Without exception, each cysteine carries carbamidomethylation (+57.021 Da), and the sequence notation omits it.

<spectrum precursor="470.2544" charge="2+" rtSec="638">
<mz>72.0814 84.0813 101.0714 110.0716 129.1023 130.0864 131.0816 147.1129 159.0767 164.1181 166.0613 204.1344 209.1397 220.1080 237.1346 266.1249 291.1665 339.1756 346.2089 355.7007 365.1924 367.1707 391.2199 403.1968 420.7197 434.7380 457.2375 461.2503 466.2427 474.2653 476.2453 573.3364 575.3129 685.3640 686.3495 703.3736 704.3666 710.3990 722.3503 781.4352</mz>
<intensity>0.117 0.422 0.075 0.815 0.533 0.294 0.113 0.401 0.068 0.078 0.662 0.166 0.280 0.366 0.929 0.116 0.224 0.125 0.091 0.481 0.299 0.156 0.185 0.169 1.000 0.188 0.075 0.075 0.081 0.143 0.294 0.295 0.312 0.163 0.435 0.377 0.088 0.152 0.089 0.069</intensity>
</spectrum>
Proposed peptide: ASAHVQAGAK
Estimated probability: 99%
Modified residues: none
Elemental formula: C39H66N14O13
Monoisotopic mass: 938.4934 Da
Mass error: +0.9 ppm
Explained intensity: 46%
Cleavages seen: 8 of 9
Protein: Glyceraldehyde-3-phosphate dehydrogenase (gap, B0MGD3)
Taxon: Anaerostipes caccae
Observed mass: 938.494 Da
Residues the ladder does not order: A7-G8
Peaks accounted for:
* 72.0814 = imm. V
* 84.0813 = imm. K-NH3
* 101.0714 = imm. Q
* 110.0716 = imm. H
* 129.1023 = y1-H2O
* 130.0864 = y1-NH3
* 131.0816 = a2
* 147.1129 = y1
* 159.0767 = b2
* 339.1756 = a4
* 346.2089 = y4
* 355.7007 = y7^2
* 367.1707 = b4
* 391.2199 = y8^2
* 434.7380 = y9^2
* 457.2375 = y5-NH3
* 461.2503 = p-H2O^2
* 466.2427 = b5
* 474.2653 = y5
* 573.3364 = y6
* 710.3990 = y7
* 722.3503 = b8
* 781.4352 = y8
Looks chimeric with: VHQVGQSGK, charge 2, m/z 470.25; its peaks: y2 204.1344, b2 237.1346, y3 291.1665, b3 365.1924, y5 476.2453, y6 575.3129, y7 703.3736

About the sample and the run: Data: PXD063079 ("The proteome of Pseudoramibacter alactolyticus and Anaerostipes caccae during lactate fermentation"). The study's record names Anaerostipes caccae and Pseudoramibacter alactolyticus. Sample details: material: cells; time: mid-exponential phase. Digestion protease: trypsin. Acquired on Q Exactive with HCD.